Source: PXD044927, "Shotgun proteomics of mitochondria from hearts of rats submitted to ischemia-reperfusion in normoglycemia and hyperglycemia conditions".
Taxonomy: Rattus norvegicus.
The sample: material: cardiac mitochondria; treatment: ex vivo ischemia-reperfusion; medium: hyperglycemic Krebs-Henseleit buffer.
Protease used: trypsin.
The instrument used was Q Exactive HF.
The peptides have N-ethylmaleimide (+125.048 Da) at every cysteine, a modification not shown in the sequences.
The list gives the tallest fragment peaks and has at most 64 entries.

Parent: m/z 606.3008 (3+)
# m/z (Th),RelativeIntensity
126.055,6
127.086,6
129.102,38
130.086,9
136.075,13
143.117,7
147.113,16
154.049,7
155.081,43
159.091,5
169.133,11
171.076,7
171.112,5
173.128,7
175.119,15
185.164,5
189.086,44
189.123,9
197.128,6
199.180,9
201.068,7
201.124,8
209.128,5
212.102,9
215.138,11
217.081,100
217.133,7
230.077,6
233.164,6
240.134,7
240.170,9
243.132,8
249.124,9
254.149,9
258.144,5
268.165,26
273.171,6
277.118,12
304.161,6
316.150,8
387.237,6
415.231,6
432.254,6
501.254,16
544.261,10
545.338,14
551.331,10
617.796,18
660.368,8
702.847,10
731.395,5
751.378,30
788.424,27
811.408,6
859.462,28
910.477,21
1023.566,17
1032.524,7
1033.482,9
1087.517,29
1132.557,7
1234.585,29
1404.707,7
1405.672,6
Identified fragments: 217.08 b(2), 189.09 a(2), 155.08 int. PG, 751.38 y(13)++, 1087.52 y(9), 1234.59 y(10), 859.46 y(8), 788.42 y(7), 268.17 int. PGI, 617.80 y(10)++, 501.25 y(13)+++, 175.12 y(1), 545.34 y(4), 169.13 int. VP-CO, 702.85 y(12)++, 544.26 y(9)++, 254.15 int. VPG, 316.15 b(3), 660.37 y(5), 1404.71 y(12), 240.13 int. KE-H2O, 143.12 int. GI-CO, 127.09 int. PG-CO, 415.23 y(3)-NH3, 432.25 y(3), 273.17 y(4)++, 197.13 int. VP, 304.16 y(2), 258.14 int. KE, 731.40 y(6), 171.11 int. GI
Peptide candidates:
  SEVPGIFCAGADLKER 0.99
Modifications: only the fixed ones
Molecular formula: C79H125N21O26S
Calculated monoisotopic mass: 1815.8825 Da
Error: -1.1 ppm
Share of listed intensity explained: 63%
Cleavages seen: 13 of 15
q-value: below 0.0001
Species: Rattus norvegicus
Residues the ladder does not order: S1-E2, G5-I6